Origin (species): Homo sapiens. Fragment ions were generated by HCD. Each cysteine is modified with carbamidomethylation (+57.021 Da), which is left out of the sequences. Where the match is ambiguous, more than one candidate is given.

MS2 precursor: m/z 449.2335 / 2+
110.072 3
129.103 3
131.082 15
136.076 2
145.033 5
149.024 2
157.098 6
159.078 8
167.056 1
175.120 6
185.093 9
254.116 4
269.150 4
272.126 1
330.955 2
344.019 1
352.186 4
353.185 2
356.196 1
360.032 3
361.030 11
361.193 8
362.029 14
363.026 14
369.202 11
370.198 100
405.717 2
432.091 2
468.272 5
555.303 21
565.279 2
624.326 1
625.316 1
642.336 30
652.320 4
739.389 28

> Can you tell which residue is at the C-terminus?
Arginine, i.e. R.

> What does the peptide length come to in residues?
It has 9 residues.

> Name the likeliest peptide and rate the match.
* SAPSSVGHR: very high, 99%

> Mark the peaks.
175.120 y1, 369.202 y3, 468.272 y4, 555.303 y5, 642.336 y6, 739.389 y7, 370.198 y7^2+, 405.717 y8^2+, 159.078 b2, 269.150 y5-18^2+, 624.326 y6-18, 361.193 y7-18^2+, 131.082 a2, 129.103 int(VG-28), 157.098 int(VG), 185.093 int(PS), 254.116 int(PSS-18), 272.126 int(PSS), 565.279 int(PSSVGH), 110.072 immonium H

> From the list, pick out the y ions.
y1, y3, y4, y5, y6, y7 and y8.